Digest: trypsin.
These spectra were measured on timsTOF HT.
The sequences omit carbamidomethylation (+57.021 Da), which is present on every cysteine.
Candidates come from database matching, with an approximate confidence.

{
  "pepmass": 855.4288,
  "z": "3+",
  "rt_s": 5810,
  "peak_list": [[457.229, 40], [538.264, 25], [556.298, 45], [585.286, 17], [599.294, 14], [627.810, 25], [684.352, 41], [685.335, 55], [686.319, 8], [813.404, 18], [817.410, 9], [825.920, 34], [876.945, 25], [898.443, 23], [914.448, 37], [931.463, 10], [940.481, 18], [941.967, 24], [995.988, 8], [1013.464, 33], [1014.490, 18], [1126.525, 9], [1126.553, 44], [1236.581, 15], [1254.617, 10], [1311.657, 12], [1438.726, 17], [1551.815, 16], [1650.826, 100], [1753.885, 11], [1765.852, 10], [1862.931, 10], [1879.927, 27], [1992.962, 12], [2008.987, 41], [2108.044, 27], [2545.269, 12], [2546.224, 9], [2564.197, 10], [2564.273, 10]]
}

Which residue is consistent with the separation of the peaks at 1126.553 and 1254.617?
The spacing of 128.064 matches glutamine (Q), whose residue mass is 128.059.

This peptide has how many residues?
The peptide has 21 residues.

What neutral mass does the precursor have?
Computed: 2563.265 Da. Method: (m/z − 1.00728) × 3.

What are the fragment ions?
538.264	y4+
685.335	y5+ +F
898.443	y7+ +NV
1013.464	y8+ +D
1126.553	y9+ +I
1254.617	y10+ +Q
627.810	y10++
1650.826	y13+ +PWL
825.920	y13++
2008.987	y16+ +QET
2108.044	y17+ +V
457.229	b4+
556.298	b5+ +V
684.352	b6+ +Q
813.404	b7+ +E
914.448	b8+ +T
1438.726	b12+
1551.815	b13+ +I
1879.927	b16+ +DNV
817.410	y13-NH3++
995.988	y16-H2O++
1862.931	b16-NH3+
2564.273	precursor+

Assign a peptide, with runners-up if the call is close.
VEEVVQETPWLQIDNVFYEAR (almost certain, 99%)

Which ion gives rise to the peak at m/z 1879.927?
m/z 1879.927 is b16+: the first 16 residues (VEEVVQETPWLQIDNV), charge 1+.

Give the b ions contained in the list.
b4, b5, b6, b7, b8, b12, b13 and b16.

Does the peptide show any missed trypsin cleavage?
No, none.